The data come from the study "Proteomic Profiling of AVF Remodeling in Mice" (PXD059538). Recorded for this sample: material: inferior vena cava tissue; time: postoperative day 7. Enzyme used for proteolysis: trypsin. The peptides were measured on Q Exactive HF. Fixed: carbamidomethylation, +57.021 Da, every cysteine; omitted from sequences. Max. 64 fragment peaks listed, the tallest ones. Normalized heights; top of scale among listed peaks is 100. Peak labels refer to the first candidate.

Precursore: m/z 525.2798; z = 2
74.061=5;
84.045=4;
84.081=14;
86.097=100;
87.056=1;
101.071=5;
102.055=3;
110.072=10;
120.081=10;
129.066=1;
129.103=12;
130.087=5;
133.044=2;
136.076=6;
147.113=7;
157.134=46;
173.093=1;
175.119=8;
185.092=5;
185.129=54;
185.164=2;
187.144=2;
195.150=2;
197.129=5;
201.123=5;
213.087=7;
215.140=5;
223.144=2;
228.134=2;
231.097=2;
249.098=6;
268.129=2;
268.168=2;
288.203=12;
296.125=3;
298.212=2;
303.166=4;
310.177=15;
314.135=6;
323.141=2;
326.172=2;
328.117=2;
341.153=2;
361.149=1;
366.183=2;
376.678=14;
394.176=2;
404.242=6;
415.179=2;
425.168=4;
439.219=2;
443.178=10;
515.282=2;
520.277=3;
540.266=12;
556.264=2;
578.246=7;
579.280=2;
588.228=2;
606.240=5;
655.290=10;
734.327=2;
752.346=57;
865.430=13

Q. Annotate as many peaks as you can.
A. y1 = 147.113, y2 = 310.177, y3 = 439.219, y4 = 540.266, y5 = 655.290, y6 = 752.346, y6++ = 376.678, y7 = 865.430, b2 = 185.129, b3 = 298.212, y1-H2O = 129.103, y1-NH3 = 130.087, a2 = 157.134, internal PD-CO = 185.092, internal PD = 213.087, internal TE = 231.097, internal PDT-H2O = 296.125, internal PDT = 314.135, internal LPD = 326.172, internal PDTE = 443.178, internal PDTEY = 606.240, imm. T = 74.061, imm. E-H2O = 84.045, imm. K-NH3 = 84.081, imm. L/I = 86.097, imm. E = 102.055, imm. Y = 136.076

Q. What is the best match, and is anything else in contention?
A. ALLPDTEYK
Confidence in the match: 99%

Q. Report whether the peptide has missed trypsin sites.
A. None were missed.

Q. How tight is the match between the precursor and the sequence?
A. The deviation from the calculated m/z of 525.2793 is +0.9 ppm.

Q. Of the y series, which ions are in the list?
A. y1, y2, y3, y4, y5, y6 and y7.